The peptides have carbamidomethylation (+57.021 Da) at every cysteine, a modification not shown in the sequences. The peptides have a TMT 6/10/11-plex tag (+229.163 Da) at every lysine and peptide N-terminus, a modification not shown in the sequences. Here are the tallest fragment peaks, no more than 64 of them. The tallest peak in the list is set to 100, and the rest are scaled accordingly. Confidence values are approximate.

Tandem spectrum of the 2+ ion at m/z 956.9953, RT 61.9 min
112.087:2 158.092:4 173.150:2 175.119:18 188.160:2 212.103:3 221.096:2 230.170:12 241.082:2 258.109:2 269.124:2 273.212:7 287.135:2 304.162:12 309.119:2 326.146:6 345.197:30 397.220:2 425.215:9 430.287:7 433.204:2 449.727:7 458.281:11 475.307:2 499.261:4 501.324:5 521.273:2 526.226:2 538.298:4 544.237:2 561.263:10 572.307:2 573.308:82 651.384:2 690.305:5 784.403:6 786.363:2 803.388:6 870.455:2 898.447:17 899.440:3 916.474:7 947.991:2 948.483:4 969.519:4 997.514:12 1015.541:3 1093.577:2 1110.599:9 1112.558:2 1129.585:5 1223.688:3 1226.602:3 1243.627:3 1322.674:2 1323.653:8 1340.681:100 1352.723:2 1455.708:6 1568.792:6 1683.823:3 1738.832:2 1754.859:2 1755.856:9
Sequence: DLDPNNVIIEQEER - 0.99
Precursor mass error: +1.0 ppm
Cleavages seen: 13 of 13
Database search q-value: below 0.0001
From protein: Zinc finger CCHC domain-containing protein 17 (ZCCHC17, Q9NP64)
Protein's organism: Homo sapiens
Order not shown by the fragments: none
Fragment annotation: 1340.681: y11, 573.308: b3, 345.197: b1, 175.119: y1, 898.447: b6, 304.162: y2, 230.170: intact tag, 997.514: b7, 458.281: b2, 561.263: y4, 1110.599: b8, 425.215: internal PNNV, 1323.653: y11-NH3, 916.474: y7, 430.287: a2, 1568.792: y13, 784.403: b5, 326.146: internal PNN, 803.388: y6, 1455.708: y12, 690.305: y5, 1129.585: y9, 538.298: internal PNNVI, 948.483: precursor-NH3 2+, 969.519: a7, 158.092: y1-NH3, 1015.541: y8, 1243.627: y10, 1223.688: b9, 1226.602: y10-NH3, 899.440: y7-NH3, 212.103: internal PN, 258.109: internal EQ, 433.204: y3, 870.455: a6, 1352.723: b10, 1322.674: y11-H2O, 651.384: internal PNNVII, 947.991: precursor-H2O 2+, 1112.558: y9-NH3, 287.135: y2-NH3, 112.087: immonium R-NH3, 544.237: y4-NH3, 1093.577: b8-NH3, 786.363: y6-NH3

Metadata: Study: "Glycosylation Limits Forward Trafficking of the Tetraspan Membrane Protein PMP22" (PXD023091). The biological material was derived from Homo sapiens. Sample details: strain: HEK293; material: cell lysate; treatment: anti-myc co-immunoprecipitation (PMP22 bait); extract: anti-myc immunoprecipitate; method: TMT 6-plex, MudPIT LC-MS/MS. Digestion of the proteins employed trypsin. Fragmentation by HCD.